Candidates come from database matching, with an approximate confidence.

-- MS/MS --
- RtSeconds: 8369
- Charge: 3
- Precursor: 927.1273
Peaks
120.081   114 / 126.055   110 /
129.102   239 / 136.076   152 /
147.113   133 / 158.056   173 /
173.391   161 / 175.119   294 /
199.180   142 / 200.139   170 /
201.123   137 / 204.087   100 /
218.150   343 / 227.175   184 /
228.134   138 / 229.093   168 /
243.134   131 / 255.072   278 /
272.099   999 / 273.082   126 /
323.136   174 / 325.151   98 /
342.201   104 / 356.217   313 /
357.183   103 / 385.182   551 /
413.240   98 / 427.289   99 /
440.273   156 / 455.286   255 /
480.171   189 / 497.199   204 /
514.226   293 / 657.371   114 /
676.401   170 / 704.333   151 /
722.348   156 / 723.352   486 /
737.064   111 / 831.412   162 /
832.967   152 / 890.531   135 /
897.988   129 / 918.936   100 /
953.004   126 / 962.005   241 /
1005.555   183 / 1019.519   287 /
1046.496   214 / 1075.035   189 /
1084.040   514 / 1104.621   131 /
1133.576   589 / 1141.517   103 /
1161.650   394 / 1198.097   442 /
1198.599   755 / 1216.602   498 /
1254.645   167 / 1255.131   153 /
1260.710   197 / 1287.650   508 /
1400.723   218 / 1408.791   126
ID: [+43.0058]-NNLEVEDEEGSLFVGVDTIHVHKR, likely, 75%
Measured neutral mass: 2778.360 Da
Marked peaks:
- imm(F), 120.081
- b1, 158.056
- y1, 175.119
- int NL-28, 200.139
- int SL, 201.123
- int NL, 228.134
- int LE, 243.134
- b2-17, 255.072
- b2, 272.099
- int LEV, 342.201
- a3, 357.183
- b3, 385.182
- y3, 440.273
- b4-17, 497.199
- b4, 514.226
- y5, 676.401
- y15^2, 832.967
- y7, 890.531
- y17-18^2, 953.004
- y17^2, 962.005
- y8, 1005.555
- y18^2, 1019.519
- y19-18^2, 1075.035
- y19^2, 1084.040
- y9, 1104.621
- y20^2, 1133.576
- y10, 1161.650
- y21^2, 1198.097
- y21^2+i, 1198.599
- y22^2, 1254.645
- y11, 1260.710

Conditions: Sample details: organism: human gut microbiota; material: fecal microbes (stool). Peptides were generated by digestion with trypsin. Fragmentation: HCD; instrument: Orbitrap Fusion.